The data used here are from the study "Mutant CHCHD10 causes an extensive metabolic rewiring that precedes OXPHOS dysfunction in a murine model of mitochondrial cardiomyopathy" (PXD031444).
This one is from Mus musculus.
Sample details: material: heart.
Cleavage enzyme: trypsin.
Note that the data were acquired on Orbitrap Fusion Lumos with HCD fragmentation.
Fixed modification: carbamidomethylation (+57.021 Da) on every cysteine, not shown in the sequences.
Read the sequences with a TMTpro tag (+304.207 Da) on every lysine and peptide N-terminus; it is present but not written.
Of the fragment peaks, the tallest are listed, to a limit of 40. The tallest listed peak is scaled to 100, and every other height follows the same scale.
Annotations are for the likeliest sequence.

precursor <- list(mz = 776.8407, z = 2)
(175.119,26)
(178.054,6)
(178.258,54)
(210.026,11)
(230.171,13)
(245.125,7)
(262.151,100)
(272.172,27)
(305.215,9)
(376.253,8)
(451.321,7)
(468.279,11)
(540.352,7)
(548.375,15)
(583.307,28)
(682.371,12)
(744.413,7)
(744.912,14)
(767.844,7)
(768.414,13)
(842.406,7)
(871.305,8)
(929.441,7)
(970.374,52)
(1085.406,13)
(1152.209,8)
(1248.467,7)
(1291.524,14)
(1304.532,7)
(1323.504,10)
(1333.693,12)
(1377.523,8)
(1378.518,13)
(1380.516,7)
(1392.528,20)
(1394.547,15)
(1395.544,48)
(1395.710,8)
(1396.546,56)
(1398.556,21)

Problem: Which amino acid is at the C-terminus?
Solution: Arginine (R).

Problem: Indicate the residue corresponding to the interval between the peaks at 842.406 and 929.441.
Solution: Gap: 87.035 | Match: serine (S) | Residue mass: 87.032

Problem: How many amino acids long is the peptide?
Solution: 10 residues.

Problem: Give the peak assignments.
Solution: 175.119 (y1), 262.151 (y2), 871.305 (y7), 970.374 (y8), 1085.406 (y9), 468.279 (b1), 583.307 (b2), 682.371 (b3), 842.406 (b4), 929.441 (b5), 1291.524 (b8), 245.125 (y2-NH3), 305.215 (tag ion)

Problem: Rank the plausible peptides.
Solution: {"YDVCSCSDSR": "high"}